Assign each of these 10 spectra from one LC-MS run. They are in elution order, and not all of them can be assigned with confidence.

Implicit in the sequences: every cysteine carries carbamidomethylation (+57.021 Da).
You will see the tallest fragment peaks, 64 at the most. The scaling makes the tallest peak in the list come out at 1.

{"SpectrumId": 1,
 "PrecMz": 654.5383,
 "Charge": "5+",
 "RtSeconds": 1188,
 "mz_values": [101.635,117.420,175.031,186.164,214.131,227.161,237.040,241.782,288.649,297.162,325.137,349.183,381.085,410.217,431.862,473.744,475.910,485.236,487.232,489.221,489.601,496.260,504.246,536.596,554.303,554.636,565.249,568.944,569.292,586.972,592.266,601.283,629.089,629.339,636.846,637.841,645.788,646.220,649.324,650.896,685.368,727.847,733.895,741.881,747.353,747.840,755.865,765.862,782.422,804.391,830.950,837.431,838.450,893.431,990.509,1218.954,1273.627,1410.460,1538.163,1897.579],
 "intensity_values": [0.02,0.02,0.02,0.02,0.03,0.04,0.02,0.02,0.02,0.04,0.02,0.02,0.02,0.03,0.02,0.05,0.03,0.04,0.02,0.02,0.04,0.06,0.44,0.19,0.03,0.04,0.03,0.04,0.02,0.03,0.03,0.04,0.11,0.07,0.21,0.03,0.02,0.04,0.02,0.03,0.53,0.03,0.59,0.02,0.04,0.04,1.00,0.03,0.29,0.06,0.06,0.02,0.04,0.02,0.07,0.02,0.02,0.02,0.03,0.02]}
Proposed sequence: GRPQGPPQQGGHQQGPPPPPPGKPQGPPPQGGR selected as M+1 (90%)
Elemental formula: C142H219N49O41
Explained intensity: 78%
Bonds covered: 12 of 32
What each peak is:
214.13: b(2)+
288.65: b(6)-NH3++
297.16: b(6)++
473.74: b(9)++
485.24: b(14)+++
489.60: y(15)+++
496.26: b(5)+
504.25: b(15)+++
536.60: b(16)+++
554.30: y(17)+++
554.64: y(17)+++ M+1
568.94: b(17)+++
636.85: y(13)++
685.37: y(14)++
733.90: y(15)++
747.35: b(15)-NH3++
755.87: b(15)++
782.42: y(16)++
804.39: b(16)++
830.95: y(17)++
990.51: y(10)+

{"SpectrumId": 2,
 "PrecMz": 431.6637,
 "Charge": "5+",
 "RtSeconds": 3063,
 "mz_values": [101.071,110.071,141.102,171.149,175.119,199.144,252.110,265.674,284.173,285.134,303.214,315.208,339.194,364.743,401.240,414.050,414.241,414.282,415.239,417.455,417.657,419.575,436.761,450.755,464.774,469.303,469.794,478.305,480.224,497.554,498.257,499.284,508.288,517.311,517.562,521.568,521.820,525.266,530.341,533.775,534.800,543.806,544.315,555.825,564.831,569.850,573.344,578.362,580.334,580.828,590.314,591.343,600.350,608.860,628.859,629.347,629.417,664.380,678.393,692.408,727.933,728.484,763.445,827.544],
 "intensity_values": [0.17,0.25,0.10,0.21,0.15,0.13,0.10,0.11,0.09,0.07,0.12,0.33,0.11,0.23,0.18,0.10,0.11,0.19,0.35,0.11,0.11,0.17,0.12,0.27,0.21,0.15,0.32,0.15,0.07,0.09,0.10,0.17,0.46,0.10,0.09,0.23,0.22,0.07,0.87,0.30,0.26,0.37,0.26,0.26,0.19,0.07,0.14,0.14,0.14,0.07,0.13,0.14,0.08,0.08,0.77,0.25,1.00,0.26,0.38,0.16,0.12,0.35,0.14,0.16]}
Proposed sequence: APIRLPDHVSIQVVVVQKR (99%)
Elemental formula: C97H168N30O25
Explained intensity: 53%
Bonds covered: 12 of 18
What each peak is:
101.07: Q immonium
110.07: H immonium
141.10: a(2)+
171.15: int. VV-CO
175.12: y(1)+
199.14: int. VV
265.67: y(4)++
303.21: y(2)+
315.21: y(5)++
364.74: y(6)++
414.24: y(3)-NH3+
414.28: y(7)++
417.46: y(18)^5
417.66: y(18)^5 M+1
450.76: b(8)++
469.79: y(8)-NH3++
478.31: y(8)++
530.34: y(4)+
534.80: b(10)-H2O++
543.81: b(10)++
569.85: y(10)-NH3++
578.36: y(10)++
591.34: b(11)-H2O++
600.35: b(11)++
629.42: y(5)+
664.38: b(12)++
692.41: int. PIRLPD
728.48: y(6)+
763.45: b(7)+
827.54: y(7)+

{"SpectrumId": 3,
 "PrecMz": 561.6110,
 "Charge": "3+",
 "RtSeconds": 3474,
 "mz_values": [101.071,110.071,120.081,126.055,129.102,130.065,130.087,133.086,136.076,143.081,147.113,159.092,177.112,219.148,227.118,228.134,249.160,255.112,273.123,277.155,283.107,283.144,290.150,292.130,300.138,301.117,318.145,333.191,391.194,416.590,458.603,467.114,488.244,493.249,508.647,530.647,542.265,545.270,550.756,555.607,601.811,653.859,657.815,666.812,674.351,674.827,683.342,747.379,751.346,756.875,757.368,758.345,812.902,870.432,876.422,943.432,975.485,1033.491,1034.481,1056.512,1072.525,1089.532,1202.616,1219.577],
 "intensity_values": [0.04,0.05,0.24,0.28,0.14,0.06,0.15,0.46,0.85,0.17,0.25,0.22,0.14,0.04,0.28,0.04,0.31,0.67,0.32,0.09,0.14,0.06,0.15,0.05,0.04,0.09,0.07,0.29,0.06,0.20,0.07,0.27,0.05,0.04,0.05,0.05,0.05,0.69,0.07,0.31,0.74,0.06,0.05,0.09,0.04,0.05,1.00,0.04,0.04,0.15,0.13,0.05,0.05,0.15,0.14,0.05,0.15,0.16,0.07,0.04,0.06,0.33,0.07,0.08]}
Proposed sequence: [+42.0106]-QFYINVEREEWK (99%)
Elemental formula: C78H111N19O23
Explained intensity: 61%
Bonds covered: 9 of 11
What each peak is:
101.07: Q immonium
120.08: F immonium
129.10: y(1)-H2O+
130.09: y(1)-NH3+
136.08: Y immonium
143.08: a(1)+
147.11: y(1)+
159.09: W immonium
228.13: int. IN
249.16: int. YI-CO
277.16: int. YI
290.15: a(2)+
300.14: b(2)-H2O+
301.12: b(2)-NH3+
318.15: b(2)+
333.19: y(2)+
391.19: int. YIN
488.24: y(7)++
545.27: y(8)++
555.61: p-H2O+++
601.81: y(9)++
666.81: b(10)-H2O++
674.83: y(10)-NH3++
683.34: y(10)++
747.38: y(5)+
756.88: y(11)++
876.42: y(6)+
975.49: y(7)+
1089.53: y(8)+
1202.62: y(9)+

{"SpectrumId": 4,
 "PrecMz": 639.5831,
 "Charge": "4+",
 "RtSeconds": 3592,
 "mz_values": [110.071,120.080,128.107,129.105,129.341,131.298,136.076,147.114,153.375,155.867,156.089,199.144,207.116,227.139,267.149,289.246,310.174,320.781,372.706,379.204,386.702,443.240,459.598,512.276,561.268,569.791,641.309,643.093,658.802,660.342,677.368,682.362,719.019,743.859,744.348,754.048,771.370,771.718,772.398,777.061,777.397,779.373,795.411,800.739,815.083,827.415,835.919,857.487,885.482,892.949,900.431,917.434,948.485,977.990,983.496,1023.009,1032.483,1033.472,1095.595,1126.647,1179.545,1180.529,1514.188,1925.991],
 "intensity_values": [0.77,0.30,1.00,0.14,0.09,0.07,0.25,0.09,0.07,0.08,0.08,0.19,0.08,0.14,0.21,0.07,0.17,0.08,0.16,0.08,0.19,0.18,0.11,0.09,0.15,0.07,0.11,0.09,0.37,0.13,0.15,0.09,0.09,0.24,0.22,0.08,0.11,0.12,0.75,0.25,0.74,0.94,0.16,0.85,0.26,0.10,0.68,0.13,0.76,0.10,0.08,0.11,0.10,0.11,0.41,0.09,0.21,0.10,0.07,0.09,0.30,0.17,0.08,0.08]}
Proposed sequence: [+42.0106]-LAERPYIIAGLHFDQEVNHYK (99%)
Elemental formula: C118H175N31O33
Explained intensity: 68%
Bonds covered: 15 of 20
What each peak is:
110.07: H immonium
120.08: F immonium
128.11: a(1)+
136.08: Y immonium
147.11: y(1)+
199.14: a(2)+
227.14: b(2)+
310.17: y(2)+
386.70: b(6)++
443.24: b(7)++
459.60: b(12)+++
512.28: b(4)+
561.27: y(4)+
658.80: y(10)++
660.34: y(5)+
743.86: y(12)++
771.37: y(6)-H2O+
772.40: b(6)+
777.06: y(19)+++
779.37: y(13)++
800.74: y(20)+++
827.42: y(14)-NH3++
835.92: y(14)++
857.49: a(7)+
885.48: b(7)+
900.43: y(7)-NH3+
917.43: y(7)+
948.49: b(16)++
1032.48: y(8)+
1179.55: y(9)+

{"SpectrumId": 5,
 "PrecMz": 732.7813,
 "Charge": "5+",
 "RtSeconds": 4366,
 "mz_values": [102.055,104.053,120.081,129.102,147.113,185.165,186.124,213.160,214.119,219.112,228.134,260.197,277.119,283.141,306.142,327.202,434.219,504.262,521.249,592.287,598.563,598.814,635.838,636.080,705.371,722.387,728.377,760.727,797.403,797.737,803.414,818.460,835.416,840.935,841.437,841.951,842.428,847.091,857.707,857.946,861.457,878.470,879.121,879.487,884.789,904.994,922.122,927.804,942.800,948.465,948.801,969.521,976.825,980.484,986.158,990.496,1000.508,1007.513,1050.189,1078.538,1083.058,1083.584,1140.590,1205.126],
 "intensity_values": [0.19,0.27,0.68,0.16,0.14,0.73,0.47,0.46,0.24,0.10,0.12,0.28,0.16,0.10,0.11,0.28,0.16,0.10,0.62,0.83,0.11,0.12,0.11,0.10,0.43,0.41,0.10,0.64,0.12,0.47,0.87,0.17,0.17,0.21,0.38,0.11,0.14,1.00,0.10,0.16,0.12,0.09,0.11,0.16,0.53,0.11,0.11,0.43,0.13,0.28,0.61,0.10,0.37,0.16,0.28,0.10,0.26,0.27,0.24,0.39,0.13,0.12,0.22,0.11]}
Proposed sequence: VLNVSFAFELMQDGGLEKPKPRPEDIVNCDLK selected as M+1 (90%)
Elemental formula: C162H260N42O50S2
Explained intensity: 63%
Bonds covered: 18 of 31
What each peak is:
102.06: E immonium
104.05: M immonium
120.08: F immonium
129.10: y(1)-H2O+
147.11: y(1)+
185.17: a(2)+
186.12: int. NV-CO
213.16: b(2)+
214.12: int. NV
219.11: int. FA
228.13: int. LN
260.20: y(2)+
277.12: int. FE
306.14: int. SFA
327.20: b(3)+
722.39: y(19)+++
728.38: y(12)++
760.73: y(20)+++
803.41: y(21)+++
840.94: y(14)++
841.44: y(14)++ M+1
847.09: y(22)+++
861.46: y(7)+
878.47: b(8)+
884.79: y(23)+++
904.99: y(15)++
927.80: y(24)+++
969.52: y(16)++
976.83: y(25)+++
990.50: b(9)-NH3+
1000.51: y(26)+++
1007.51: b(9)+
1078.54: y(28)+++
1083.06: y(19)++
1140.59: y(20)++

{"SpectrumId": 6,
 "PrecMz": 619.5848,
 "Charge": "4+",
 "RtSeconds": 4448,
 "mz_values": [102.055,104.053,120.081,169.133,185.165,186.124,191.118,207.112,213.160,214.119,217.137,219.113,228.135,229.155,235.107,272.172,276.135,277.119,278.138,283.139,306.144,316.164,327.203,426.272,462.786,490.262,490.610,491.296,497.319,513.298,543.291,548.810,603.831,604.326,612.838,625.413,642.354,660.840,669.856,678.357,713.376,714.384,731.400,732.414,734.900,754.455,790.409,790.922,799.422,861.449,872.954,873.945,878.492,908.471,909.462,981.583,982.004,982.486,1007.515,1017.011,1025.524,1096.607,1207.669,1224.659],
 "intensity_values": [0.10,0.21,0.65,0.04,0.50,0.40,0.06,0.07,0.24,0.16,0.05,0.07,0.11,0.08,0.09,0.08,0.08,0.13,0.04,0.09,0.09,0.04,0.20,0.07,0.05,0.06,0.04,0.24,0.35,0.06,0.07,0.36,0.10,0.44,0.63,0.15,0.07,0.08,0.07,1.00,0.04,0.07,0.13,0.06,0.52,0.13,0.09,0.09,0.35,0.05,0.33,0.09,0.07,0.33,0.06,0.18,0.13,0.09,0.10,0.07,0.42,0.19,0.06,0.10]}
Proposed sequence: VLNVSFAFELMQDGGLEKPKPR (99%)
Elemental formula: C112H179N29O32S
Explained intensity: 89%
Bonds covered: 17 of 21
What each peak is:
102.06: E immonium
104.05: M immonium
120.08: F immonium
185.17: a(2)+
186.12: int. NV-CO
191.12: int. FA-CO
207.11: int. SF-CO
213.16: b(2)+
214.12: int. NV
219.11: int. FA
228.14: int. LN
235.11: int. SF
272.17: y(2)+
277.12: int. FE
306.14: int. SFA
327.20: b(3)+
426.27: b(4)+
462.79: y(8)++
490.26: y(13)+++
491.30: y(9)++
497.32: y(4)+
513.30: b(5)+
548.81: y(10)++
603.83: y(11)-H2O++
604.33: y(11)-NH3++
612.84: y(11)++
625.41: y(5)+
642.35: b(6)-H2O+
678.36: y(12)++
714.38: b(7)-NH3+
731.40: b(7)+
734.90: y(13)++
754.46: y(6)+
790.41: y(14)-H2O++
799.42: y(14)++
861.45: b(8)-NH3+
872.95: y(15)++
908.47: y(16)++
981.58: y(9)+
982.00: y(17)++
1007.52: b(9)+
1017.01: y(18)-NH3++
1025.52: y(18)++
1096.61: y(10)+
1224.66: y(11)+

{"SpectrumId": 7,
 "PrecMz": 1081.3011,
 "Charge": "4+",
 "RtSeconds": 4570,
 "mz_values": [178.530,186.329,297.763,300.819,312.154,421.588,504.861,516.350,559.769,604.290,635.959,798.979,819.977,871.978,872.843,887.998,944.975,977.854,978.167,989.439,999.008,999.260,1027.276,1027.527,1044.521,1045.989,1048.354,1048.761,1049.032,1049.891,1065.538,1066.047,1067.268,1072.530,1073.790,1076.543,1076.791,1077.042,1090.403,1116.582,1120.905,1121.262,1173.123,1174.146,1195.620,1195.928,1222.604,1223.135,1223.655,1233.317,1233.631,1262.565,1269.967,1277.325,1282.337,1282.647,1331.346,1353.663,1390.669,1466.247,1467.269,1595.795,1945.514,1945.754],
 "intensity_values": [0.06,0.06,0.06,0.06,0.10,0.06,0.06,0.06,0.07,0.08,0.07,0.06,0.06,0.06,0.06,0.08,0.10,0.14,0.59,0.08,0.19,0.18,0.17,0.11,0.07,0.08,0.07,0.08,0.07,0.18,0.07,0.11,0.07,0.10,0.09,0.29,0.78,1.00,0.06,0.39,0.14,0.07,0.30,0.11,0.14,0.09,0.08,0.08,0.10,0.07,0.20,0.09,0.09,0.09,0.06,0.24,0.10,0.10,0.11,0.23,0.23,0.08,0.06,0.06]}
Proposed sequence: ESIFFNSHNVSKPESSSVLTELDKIEGVFERPSDEVIR selected as M+1 (60%) or another sequence or form (40%)
What each peak is:
312.15: b(3)-H2O+
944.98: y(16)++
977.85: y(26)+++
1066.05: y(18)++
1076.54: p-H2O++++
1076.79: p-NH3++++
1077.04: p-NH3++++ M+1
1116.58: y(19)++
1173.12: y(20)++
1233.32: y(33)+++
1262.57: b(11)+
1282.34: y(34)+++
1331.35: y(35)+++
1390.67: b(12)+
1466.25: y(26)++

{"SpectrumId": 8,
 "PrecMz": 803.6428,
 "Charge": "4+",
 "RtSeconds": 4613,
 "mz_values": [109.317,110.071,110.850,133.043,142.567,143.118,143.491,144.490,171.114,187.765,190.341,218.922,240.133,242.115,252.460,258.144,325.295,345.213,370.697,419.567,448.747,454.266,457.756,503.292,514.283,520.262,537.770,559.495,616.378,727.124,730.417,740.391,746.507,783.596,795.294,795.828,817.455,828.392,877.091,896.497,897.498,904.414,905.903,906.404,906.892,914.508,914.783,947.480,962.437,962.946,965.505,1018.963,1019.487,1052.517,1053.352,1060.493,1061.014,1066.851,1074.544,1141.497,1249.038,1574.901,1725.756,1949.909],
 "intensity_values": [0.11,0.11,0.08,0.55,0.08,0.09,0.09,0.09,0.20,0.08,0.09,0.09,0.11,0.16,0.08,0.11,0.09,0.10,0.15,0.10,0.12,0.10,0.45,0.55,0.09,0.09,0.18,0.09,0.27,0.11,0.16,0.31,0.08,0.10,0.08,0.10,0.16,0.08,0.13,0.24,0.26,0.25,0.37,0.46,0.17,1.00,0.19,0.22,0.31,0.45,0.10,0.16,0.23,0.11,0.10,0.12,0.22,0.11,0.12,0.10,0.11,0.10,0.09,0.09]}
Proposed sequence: [+42.0106]-SKDYEFMWNPHLGYILTCPSNLGTGLR (90%)
Elemental formula: C145H215N37O42S2
Explained intensity: 57%
Bonds covered: 10 of 26
What each peak is:
110.07: H immonium
133.04: C(cam) immonium
143.12: int. LG-CO
171.11: int. LG
240.13: b(2)-H2O+
258.14: b(2)+
448.75: y(9)-H2O++
457.76: y(9)++
503.29: y(5)+
537.77: y(10)++
616.38: y(6)+
730.42: y(7)+
817.46: y(8)+
896.50: y(9)-H2O+
897.50: y(9)-H2O+ M+1
905.90: b(14)++
906.40: b(14)++ M+1
914.51: y(9)+
962.44: b(15)++
962.95: b(15)++ M+1
1018.96: b(16)++
1060.49: b(17)-H2O++
1074.54: y(10)+

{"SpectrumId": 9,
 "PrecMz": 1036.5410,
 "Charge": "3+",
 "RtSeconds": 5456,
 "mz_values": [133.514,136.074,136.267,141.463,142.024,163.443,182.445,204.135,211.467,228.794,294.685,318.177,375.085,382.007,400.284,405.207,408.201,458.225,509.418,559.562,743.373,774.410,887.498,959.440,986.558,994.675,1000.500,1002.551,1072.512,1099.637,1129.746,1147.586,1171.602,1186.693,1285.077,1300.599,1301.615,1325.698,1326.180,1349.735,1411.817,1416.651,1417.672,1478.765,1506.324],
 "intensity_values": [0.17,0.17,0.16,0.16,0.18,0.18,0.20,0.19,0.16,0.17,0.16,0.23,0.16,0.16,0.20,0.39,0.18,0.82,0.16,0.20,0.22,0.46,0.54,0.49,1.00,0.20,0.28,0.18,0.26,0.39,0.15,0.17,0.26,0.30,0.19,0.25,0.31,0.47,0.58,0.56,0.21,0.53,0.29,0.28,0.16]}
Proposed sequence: VGETAPPNAYTVTDLVEYSIVIQQLSNGK selected as M+1 (85%) or another sequence or form (15%)
Elemental formula: C138H220N34O47
Explained intensity: 47%
Bonds covered: 13 of 28
What each peak is:
136.07: Y immonium
204.14: y(2)+
318.18: y(3)+
405.21: y(4)+
458.23: b(5)+
774.41: y(7)+
887.50: y(8)+
986.56: y(9)+
1099.64: y(10)+
1186.69: y(11)+
1301.62: b(13)+
1349.74: y(12)+
1416.65: b(14)+
1478.77: y(13)+

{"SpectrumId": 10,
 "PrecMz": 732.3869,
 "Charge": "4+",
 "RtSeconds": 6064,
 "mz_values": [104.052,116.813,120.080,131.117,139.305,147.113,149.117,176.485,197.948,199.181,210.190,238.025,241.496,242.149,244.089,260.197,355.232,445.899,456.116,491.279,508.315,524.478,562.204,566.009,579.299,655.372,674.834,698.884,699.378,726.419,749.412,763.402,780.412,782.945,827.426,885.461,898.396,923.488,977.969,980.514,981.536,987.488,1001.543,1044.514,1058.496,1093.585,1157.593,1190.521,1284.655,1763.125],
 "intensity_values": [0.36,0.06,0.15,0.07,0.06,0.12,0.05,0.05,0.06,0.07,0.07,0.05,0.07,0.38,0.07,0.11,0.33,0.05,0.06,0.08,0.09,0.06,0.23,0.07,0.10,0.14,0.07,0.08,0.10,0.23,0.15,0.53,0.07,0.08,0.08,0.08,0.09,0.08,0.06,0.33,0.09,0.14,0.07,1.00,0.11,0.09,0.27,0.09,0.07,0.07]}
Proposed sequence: IQLINNMLDKVNEMIIGGGM[+15.9949]AFTFLK (90%)
Elemental formula: C131H216N32O37S3
Explained intensity: 67%
Bonds covered: 12 of 25
What each peak is:
104.05: M immonium
120.08: F immonium
147.11: y(1)+
242.15: b(2)+
244.09: int. NE
260.20: y(2)+
355.23: b(3)+
491.28: y(4)-NH3+
508.32: y(4)+
579.30: y(11)++
655.37: y(5)+
698.88: b(12)++
726.42: y(6)+
763.40: b(13)++
885.46: b(15)++
923.49: b(8)-NH3+
980.51: y(10)-CH4SO+
987.49: y(9)+
1044.51: y(10)+
1157.59: y(11)+

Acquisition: Taxon: Homo sapiens. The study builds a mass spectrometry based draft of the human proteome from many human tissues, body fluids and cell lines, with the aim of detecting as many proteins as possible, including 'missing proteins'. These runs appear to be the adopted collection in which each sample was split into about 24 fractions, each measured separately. The digesting enzyme was trypsin. Fragmentation | HCD.